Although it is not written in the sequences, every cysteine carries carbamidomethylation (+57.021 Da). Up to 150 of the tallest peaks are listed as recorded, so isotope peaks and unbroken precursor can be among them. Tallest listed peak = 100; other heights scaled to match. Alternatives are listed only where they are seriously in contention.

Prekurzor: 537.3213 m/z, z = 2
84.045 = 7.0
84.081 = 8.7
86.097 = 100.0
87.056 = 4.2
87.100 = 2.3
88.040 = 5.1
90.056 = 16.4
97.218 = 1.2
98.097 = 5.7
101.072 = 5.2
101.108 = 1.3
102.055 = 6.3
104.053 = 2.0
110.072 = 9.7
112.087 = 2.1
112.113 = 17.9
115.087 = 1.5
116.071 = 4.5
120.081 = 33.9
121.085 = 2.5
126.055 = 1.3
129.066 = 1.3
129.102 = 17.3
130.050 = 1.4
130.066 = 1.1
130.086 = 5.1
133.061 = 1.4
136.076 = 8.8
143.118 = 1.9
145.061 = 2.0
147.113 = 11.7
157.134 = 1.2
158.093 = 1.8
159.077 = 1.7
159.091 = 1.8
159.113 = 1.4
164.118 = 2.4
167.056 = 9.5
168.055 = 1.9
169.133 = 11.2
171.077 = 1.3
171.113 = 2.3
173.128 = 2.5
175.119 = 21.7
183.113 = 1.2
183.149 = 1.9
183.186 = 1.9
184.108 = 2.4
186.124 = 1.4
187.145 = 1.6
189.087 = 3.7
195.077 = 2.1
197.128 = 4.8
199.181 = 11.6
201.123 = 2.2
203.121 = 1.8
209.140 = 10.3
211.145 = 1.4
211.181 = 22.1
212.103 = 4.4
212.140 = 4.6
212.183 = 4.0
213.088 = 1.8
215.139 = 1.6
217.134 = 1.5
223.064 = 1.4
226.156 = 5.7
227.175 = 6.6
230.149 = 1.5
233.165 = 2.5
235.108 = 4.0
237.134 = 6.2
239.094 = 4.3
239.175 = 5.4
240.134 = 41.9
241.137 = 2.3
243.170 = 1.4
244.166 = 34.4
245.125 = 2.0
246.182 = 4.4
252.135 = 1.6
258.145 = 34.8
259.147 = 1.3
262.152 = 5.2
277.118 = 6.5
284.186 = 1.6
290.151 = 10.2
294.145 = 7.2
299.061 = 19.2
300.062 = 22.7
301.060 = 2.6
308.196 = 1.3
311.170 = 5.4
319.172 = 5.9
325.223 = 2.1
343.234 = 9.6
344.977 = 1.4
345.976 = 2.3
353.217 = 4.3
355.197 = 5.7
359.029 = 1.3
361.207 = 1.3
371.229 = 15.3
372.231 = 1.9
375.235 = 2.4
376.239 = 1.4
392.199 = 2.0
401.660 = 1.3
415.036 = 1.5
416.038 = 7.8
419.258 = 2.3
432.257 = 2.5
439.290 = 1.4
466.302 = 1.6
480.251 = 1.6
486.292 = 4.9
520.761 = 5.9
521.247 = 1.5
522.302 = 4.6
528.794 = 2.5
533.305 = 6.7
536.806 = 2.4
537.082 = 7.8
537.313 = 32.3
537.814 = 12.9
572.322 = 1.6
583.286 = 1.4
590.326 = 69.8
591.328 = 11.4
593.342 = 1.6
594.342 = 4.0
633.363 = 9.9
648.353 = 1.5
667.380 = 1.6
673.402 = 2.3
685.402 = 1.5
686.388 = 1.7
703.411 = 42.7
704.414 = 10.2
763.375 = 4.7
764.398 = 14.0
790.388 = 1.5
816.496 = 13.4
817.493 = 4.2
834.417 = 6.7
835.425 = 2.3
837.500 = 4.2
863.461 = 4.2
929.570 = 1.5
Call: GSLLIGTLGSR, 99%
PTMs: none
Elemental formula: C46H84N14O15
Theoretical neutral mass: 1072.6241 Da
Mass error: +3.7 ppm
Matched intensity: 43%
Bond coverage: 9 of 10
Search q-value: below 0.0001
Protein match: Dehydrogenase, glucose/sorbosone family (MXAN_6745, Q1CXL1)
Protein positions: 313-323
Organism: Myxococcus xanthus
Labelled peaks: {"86.097": "imm L/I", "87.100": "imm L/I isotope", "112.087": "imm R-NH3", "143.118": "int IG-CO", "145.061": "b2", "158.093": "y1-NH3", "159.077": "int GT", "171.113": "int IG", "173.128": "int SL-CO", "175.119": "y1", "183.113": "int SL-H2O", "187.145": "int TL-CO", "197.128": "int TL-H2O", "199.181": "int LL-CO", "201.123": "int SL", "215.139": "int TL", "227.175": "int LL", "230.149": "a3", "240.134": "b3-H2O", "241.137": "b3-H2O isotope", "245.125": "y2-NH3", "258.145": "b3", "259.147": "b3 isotope", "262.152": "y2", "319.172": "y3", "343.234": "a4", "353.217": "b4-H2O", "371.229": "b4", "372.231": "b4 isotope", "432.257": "y4", "466.302": "b5-H2O", "533.305": "y5", "590.326": "y6", "591.328": "y6 isotope", "685.402": "y7-H2O", "686.388": "y7-NH3", "703.411": "y7", "704.414": "y7 isotope", "816.496": "y8", "817.493": "y8 isotope"}

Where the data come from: Sample organism: Myxococcus xanthus DK 1622. Sample details: strain: DK1622 derivative. The peptides result from digestion with trypsin. Spectra from Q Exactive.